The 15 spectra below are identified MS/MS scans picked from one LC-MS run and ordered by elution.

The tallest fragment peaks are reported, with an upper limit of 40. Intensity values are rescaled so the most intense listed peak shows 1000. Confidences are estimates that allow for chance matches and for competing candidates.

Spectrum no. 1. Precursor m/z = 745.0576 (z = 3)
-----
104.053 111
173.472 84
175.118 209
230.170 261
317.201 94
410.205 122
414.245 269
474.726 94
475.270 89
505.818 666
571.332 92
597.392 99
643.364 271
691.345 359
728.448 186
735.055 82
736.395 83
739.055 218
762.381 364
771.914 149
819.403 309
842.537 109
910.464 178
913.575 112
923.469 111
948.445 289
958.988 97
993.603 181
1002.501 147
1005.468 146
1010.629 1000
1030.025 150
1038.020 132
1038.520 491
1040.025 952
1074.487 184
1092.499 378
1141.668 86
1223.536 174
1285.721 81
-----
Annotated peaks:
175.118,y1
414.245,y4
842.537,y6
913.575,y7
1010.629,y8
505.818,y8^2+
1141.668,y9
571.332,y9^2+
1285.721,y11
643.364,y11^2+
736.395,y13^2+
771.914,y14^2+
923.469,y17^2+
317.201,b1
475.270,b3
691.345,b5
762.381,b6
819.403,b7
948.445,b8
1005.468,b9
1092.499,b10
1223.536,b11
910.464,b15^2+
958.988,b16^2+
1030.025,b18^2+
993.603,y8-NH3
1074.487,b10-H2O
739.055,parent-H2O^3+
597.392,int(PAAK(tmt))
104.053,immonium M
230.170,cleaved tag
Candidate sequences: {"(tmt)-SASSEAGEGSMPAAK(tmt)PAAR": "very strong"}
Formula: C87[13C]8H159N25[15N]2O32S
Mass error: -2.9 ppm
Explained intensity: 75%
Bonds covered: 15 of 18
Measured neutral mass: 2232.151 Da

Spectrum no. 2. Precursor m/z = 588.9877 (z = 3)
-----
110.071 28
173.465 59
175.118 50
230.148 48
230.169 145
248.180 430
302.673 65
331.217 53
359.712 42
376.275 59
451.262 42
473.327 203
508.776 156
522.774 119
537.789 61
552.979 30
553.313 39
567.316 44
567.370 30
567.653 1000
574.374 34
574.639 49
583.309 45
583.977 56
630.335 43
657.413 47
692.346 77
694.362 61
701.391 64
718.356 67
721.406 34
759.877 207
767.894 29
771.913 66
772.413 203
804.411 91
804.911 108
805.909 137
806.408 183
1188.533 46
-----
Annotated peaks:
376.275,y1
473.327,y2
574.374,y3
721.406,y4
359.712,b4^2+
522.774,b7^2+
657.413,y4-CH4SO
701.391,b4-NH3
567.653,parent-CH4SO^3+
583.309,parent-NH3^3+
230.169,cleaved tag
Candidate sequences: {"(tmt)-FQGRPNDM(ox)TPK(tmt)": "strong"}
Formula: C71[13C]8H127N19[15N]2O22S
Mass error: +1.0 ppm
Explained intensity: 41%
Bonds covered: 5 of 10
Measured neutral mass: 1763.941 Da

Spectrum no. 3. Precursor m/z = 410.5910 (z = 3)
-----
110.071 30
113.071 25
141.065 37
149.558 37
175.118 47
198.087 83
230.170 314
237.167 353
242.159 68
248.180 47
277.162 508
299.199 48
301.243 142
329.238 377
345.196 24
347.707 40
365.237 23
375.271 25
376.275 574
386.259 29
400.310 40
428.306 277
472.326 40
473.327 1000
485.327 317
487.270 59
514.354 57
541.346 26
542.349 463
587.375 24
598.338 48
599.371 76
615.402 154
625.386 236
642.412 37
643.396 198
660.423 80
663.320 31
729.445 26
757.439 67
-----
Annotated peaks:
376.275,y1
473.327,y2
237.167,y2^2+
587.375,y3
329.238,b1
428.306,b2
485.327,b3
542.349,b4
643.396,b5
757.439,b6
625.386,b5-H2O
301.243,a1
400.310,a2
514.354,a4
615.402,a5
729.445,a6
230.170,cleaved tag
Candidate sequences: {"(tmt)-VVGGTNPK(tmt)": "very strong"}
Formula: C49[13C]8H98N12[15N]2O15
Mass error: -2.7 ppm
Explained intensity: 76%
Bonds covered: 7 of 7
Measured neutral mass: 1228.751 Da

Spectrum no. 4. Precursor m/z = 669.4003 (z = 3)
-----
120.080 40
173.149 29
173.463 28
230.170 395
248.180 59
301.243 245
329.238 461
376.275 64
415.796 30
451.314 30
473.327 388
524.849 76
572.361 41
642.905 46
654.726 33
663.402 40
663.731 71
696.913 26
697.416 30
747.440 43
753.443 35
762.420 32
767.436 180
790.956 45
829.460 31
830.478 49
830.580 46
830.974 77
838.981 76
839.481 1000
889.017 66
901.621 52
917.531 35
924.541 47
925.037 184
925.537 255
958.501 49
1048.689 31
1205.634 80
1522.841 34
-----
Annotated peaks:
376.275,y1
473.327,y2
830.580,y3
415.796,y3^2+
901.621,y4
451.314,y4^2+
1048.689,y5
524.849,y5^2+
696.913,y8^2+
747.440,y9^2+
790.956,y10^2+
839.481,y11^2+
329.238,b1
829.460,b6
958.501,b7
767.436,b10^2+
830.478,y11-H2O^2+
830.974,y11-NH3^2+
301.243,a1
663.402,parent-H2O^3+
120.080,immonium F
230.170,cleaved tag
663.731,parent-H2O^3+ isotope
697.416,y8^2+ isotope
Candidate sequences: {"(tmt)-VPSTTNEFAK(tmt)PK(tmt)": "very strong"}
Formula: C83[13C]12H155N18[15N]3O25
Mass error: -1.3 ppm
Explained intensity: 76%
Bonds covered: 10 of 11
Measured neutral mass: 2005.179 Da

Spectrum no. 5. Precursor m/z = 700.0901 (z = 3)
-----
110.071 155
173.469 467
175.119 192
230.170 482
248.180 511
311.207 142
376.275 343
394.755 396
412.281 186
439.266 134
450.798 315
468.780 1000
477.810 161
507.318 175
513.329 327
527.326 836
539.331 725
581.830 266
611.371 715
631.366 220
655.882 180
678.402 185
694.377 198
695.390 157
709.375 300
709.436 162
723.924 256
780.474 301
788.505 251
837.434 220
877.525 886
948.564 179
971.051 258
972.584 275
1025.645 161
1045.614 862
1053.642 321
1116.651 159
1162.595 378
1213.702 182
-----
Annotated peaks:
175.119,y1
539.331,y5
709.436,y7
780.474,y8
877.525,y9
439.266,y9^2+
948.564,y10
1045.614,y11
1116.651,y12
1213.702,y13
655.882,y14^2+
788.505,b3
394.755,b3^2+
1053.642,b6
527.326,b6^2+
611.371,b8^2+
723.924,b11^2+
1025.645,a6
230.170,cleaved tag
Candidate sequences: {"(tmt)-NK(tmt)SPPAPAPAGIPLPGR": "very strong"}
Formula: C90[13C]8H162N24[15N]2O24
Mass error: +1.0 ppm
Explained intensity: 54%
Bonds covered: 11 of 16
Measured neutral mass: 2097.248 Da

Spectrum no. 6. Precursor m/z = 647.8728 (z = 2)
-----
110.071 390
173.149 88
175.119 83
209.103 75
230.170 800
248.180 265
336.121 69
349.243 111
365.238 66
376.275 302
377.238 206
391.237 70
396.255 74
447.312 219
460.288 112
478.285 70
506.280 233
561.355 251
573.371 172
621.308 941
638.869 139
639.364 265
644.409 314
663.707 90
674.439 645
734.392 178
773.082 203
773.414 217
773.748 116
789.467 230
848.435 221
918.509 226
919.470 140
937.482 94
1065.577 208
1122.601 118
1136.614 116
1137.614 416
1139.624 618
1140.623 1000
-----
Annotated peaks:
376.275,y1
447.312,y2
561.355,y3
674.439,y4
789.467,y5
918.509,y6
377.238,b1
506.280,b2
621.308,b3
734.392,b4
848.435,b5
919.470,b6
349.243,a1
478.285,a2
638.869,parent-H2O^2+
639.364,parent-NH3^2+
230.170,cleaved tag
Candidate sequences: {"(tmt)-FEDLNAK(tmt)": "very strong"}
Formula: C53[13C]8H97N11[15N]2O17
Mass error: -1.9 ppm
Explained intensity: 51%
Bonds covered: 6 of 6
Measured neutral mass: 1293.731 Da

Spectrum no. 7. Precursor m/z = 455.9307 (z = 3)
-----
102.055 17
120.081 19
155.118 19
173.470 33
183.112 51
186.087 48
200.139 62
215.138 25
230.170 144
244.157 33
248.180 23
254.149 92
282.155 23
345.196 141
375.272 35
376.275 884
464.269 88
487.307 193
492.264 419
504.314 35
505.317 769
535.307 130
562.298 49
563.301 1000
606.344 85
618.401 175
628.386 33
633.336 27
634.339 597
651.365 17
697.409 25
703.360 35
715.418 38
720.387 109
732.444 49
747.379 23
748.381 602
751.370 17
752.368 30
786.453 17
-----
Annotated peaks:
376.275,y1
505.317,y2
618.401,y3
732.444,y4
345.196,b1
492.264,b2
563.301,b3
634.339,b4
748.381,b5
487.307,y2-H2O
244.157,y2-H2O^2+
715.418,y4-NH3
786.453,y5-NH3
464.269,a2
535.307,a3
606.344,a4
720.387,a5
186.087,int(AN)
102.055,immonium E
120.081,immonium F
230.170,cleaved tag
Candidate sequences: {"(tmt)-DFAANLEK(tmt)": "very strong"}
Formula: C56[13C]8H102N12[15N]2O18
Mass error: -0.2 ppm
Explained intensity: 89%
Bonds covered: 7 of 7
Measured neutral mass: 1364.770 Da

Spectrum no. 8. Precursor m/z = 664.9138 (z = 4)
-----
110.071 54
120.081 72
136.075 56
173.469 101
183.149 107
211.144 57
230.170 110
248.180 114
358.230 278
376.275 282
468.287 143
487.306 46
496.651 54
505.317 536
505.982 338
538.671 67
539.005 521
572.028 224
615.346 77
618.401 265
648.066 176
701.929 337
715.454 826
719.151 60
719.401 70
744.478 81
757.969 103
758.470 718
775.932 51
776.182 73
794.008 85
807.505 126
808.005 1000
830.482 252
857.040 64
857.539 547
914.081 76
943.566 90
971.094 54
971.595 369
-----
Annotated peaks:
376.275,y1
505.317,y2
618.401,y3
715.454,y4
358.230,y4^2+
830.482,y5
943.566,y6
701.929,b6^2+
468.287,b6^3+
758.470,b7^2+
505.982,b7^3+
808.005,b8^2+
539.005,b8^3+
857.539,b9^2+
572.028,b9^3+
914.081,b10^2+
971.595,b11^2+
648.066,b11^3+
487.306,y2-H2O
183.149,int(PL-CO)
211.144,int(PL)
230.170,cleaved tag
Candidate sequences: {"(tmt)-K(tmt)K(tmt)AEEELVVIDPLEK(tmt)": "very strong"}
Formula: C110[13C]16H214N22[15N]4O34
Mass error: +1.0 ppm
Explained intensity: 84%
Bonds covered: 9 of 14
Measured neutral mass: 2655.626 Da

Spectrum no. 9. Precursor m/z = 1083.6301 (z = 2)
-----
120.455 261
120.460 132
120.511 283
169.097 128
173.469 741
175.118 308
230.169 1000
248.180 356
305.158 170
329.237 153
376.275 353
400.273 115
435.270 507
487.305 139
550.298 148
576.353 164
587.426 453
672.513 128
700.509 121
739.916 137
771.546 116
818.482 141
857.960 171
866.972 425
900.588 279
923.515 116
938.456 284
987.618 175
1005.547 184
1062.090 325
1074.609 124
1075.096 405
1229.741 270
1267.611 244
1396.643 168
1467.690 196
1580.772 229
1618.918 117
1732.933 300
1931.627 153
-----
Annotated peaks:
376.275,y1
576.353,y3
818.482,y5
329.237,b1
400.273,b2
487.305,b3
230.169,cleaved tag
Candidate sequences: {"(tmt)-VASFEEVK(tmt)EIAEK(tmt)": "strong"}
Formula: C90[13C]12H167N18[15N]3O29
Mass error: -4.4 ppm
Explained intensity: 20%
Bonds covered: 6 of 12
Measured neutral mass: 2165.246 Da

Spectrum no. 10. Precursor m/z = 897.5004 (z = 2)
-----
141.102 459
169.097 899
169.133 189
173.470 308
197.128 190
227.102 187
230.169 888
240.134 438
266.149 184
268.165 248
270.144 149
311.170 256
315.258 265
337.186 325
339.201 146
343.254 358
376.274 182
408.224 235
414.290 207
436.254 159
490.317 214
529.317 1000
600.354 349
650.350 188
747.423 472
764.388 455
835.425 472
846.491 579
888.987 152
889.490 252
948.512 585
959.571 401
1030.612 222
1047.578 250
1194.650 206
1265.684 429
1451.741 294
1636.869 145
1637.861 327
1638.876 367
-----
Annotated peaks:
376.274,y1
490.317,y3
650.350,y4
764.388,y5
835.425,y6
948.512,y7
1047.578,y8
1194.650,y9
1265.684,y10
1451.741,y12
343.254,b1
414.290,b2
529.317,b3
600.354,b4
747.423,b5
846.491,b6
959.571,b7
1030.612,b8
315.258,a1
888.987,parent-NH3^2+
230.169,cleaved tag
889.490,parent-NH3^2+ isotope
Candidate sequences: {"(tmt)-IADAFVLANC(cam)GGK(tmt)": "very strong"}
Formula: C74[13C]8H134N18[15N]2O22S
Mass error: -2.7 ppm
Explained intensity: 62%
Bonds covered: 11 of 12
Measured neutral mass: 1792.986 Da

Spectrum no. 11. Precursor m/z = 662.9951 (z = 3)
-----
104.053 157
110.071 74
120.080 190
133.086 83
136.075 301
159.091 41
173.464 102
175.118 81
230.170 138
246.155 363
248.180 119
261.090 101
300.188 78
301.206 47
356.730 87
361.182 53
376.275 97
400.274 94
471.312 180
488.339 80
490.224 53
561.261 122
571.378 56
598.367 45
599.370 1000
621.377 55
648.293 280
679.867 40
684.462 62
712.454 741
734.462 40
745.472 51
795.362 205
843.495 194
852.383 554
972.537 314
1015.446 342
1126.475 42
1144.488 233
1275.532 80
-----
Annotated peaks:
175.118,y1
246.155,y2
361.182,y3
490.224,y4
561.261,y5
648.293,y6
795.362,y7
852.383,y8
1015.446,y9
1144.488,y10
1275.532,y11
301.206,b1
400.274,b2
471.312,b3
599.370,b4
712.454,b5
843.495,b6
972.537,b7
1126.475,y10-H2O
571.378,a4
684.462,a5
261.090,int(ME)
104.053,immonium M
120.080,immonium F
136.075,immonium Y
230.170,cleaved tag
Candidate sequences: {"(tmt)-AVAQIMEYGFSAEDAR": "very strong"}
Formula: C84[13C]4H136N21[15N]O28S
Mass error: -4.3 ppm
Explained intensity: 86%
Bonds covered: 15 of 15
Measured neutral mass: 1985.963 Da

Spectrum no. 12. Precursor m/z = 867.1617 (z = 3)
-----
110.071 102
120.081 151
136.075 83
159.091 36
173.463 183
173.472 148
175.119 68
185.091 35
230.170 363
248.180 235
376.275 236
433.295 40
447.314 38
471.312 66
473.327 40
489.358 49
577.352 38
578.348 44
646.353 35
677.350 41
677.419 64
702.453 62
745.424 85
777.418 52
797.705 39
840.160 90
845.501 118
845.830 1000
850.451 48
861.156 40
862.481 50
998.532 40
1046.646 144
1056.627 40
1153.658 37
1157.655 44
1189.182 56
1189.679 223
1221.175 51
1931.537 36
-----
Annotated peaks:
376.275,y1
489.358,y2
1046.646,y7
702.453,y8^2+
777.418,b10^2+
845.830,parent-CH4SO^3+
861.156,parent-H2O^3+
120.081,immonium F
230.170,cleaved tag
Candidate sequences: {"(tmt)-AASFVM(ox)QSEK(tmt)PFEALLK(tmt)": "strong"}
Formula: C111[13C]12H198N23[15N]3O32S
Mass error: -2.6 ppm
Explained intensity: 48%
Bonds covered: 4 of 16
Measured neutral mass: 2598.463 Da

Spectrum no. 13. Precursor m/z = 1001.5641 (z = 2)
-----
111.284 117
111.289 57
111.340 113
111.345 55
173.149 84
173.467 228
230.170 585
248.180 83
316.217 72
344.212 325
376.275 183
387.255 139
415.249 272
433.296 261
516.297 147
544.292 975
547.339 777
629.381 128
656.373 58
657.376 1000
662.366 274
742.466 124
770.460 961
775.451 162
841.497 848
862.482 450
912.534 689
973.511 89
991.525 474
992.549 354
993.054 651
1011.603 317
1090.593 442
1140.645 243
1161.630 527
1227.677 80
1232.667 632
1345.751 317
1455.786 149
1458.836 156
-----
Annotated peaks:
376.275,y1
433.296,y2
547.339,y3
662.366,y4
775.451,y5
862.482,y6
991.525,y7
1090.593,y8
1161.630,y9
1232.667,y10
1345.751,y11
1458.836,y12
344.212,b1
415.249,b2
544.292,b3
657.376,b4
770.460,b5
841.497,b6
912.534,b7
1011.603,b8
1140.645,b9
1227.677,b10
1455.786,b12
973.511,y7-H2O
316.217,a1
387.255,a2
516.297,a3
629.381,a4
742.466,a5
992.549,parent-H2O^2+
993.054,parent-NH3^2+
230.170,cleaved tag
Candidate sequences: {"(tmt)-NAELLAAVESLDNGK(tmt)": "very strong"}
Formula: C81[13C]8H150N20[15N]2O29
Mass error: -0.6 ppm
Explained intensity: 94%
Bonds covered: 14 of 14
Measured neutral mass: 2001.114 Da

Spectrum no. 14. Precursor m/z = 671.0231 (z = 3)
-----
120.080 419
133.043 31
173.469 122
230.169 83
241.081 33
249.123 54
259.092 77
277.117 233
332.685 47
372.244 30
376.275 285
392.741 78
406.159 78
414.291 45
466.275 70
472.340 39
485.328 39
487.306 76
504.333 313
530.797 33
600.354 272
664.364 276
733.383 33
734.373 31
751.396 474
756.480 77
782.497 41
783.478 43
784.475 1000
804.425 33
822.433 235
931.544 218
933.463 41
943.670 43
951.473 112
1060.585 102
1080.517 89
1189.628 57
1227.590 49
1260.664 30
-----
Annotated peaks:
376.275,y1
504.333,y2
664.364,y3
332.685,y3^2+
751.396,y4
822.433,y5
951.473,y6
1080.517,y7
1227.590,y8
372.244,b2
485.328,b3
600.354,b4
784.475,b6
931.544,b7
1060.585,b8
1189.628,b9
1260.664,b10
487.306,y2-NH3
733.383,y4-H2O
734.373,y4-NH3
804.425,y5-H2O
933.463,y6-H2O
756.480,a6
241.081,int(EE-H2O)
249.123,int(FE-CO)
259.092,int(EE)
277.117,int(FE)
406.159,int(FEE)
120.080,immonium F
133.043,immonium C(cam)
230.169,cleaved tag
Candidate sequences: {"(tmt)-AALDAIFEEASC(cam)QK(tmt)": "very strong"}
Formula: C82[13C]8H145N19[15N]2O28S
Mass error: -1.1 ppm
Explained intensity: 91%
Bonds covered: 11 of 13
Measured neutral mass: 2010.047 Da

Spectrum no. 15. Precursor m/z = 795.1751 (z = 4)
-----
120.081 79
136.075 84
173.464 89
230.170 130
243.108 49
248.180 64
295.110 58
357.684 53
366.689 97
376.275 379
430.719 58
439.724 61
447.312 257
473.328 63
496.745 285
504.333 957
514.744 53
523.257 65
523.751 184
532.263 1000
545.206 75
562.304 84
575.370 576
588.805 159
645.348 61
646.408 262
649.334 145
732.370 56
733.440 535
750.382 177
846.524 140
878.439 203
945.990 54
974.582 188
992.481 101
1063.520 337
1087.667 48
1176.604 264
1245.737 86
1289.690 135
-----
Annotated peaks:
376.275,y1
447.312,y2
504.333,y3
575.370,y4
646.408,y5
733.440,y6
846.524,y7
974.582,y9
1087.667,y10
1245.737,y12
562.304,b4
649.334,b5
750.382,b6
878.439,b7
992.481,b8
1063.520,b9
1176.604,b10
1289.690,b11
732.370,b6-H2O
243.108,int(QN)
295.110,int(FM(ox))
545.206,int(SYFM(ox))
120.081,immonium F
136.075,immonium Y
230.170,cleaved tag
Candidate sequences: {"(tmt)-TSGSSTQNALISYFM(ox)VGTLGAISAAGAK(tmt)": "very strong"}
Formula: C133[13C]8H231N33[15N]2O45S
Mass error: -2.5 ppm
Explained intensity: 70%
Bonds covered: 18 of 27
Measured neutral mass: 3176.671 Da

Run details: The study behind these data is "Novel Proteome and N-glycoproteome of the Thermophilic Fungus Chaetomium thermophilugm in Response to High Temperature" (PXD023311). Sample species: Thermochaetoides thermophila. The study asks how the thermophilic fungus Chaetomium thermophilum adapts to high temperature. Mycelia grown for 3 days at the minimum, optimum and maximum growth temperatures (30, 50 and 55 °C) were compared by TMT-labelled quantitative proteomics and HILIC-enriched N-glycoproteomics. Sample details: strain: CGMCC 3.17990; material: mycelium; medium: CCM medium; time: 3 days growth; temperature: 30, 50 and 55 °C mixed in one TMT set; fraction: 16. Digestion was done with trypsin. The spectra come from Q Exactive Plus, and fragmentation was by HCD.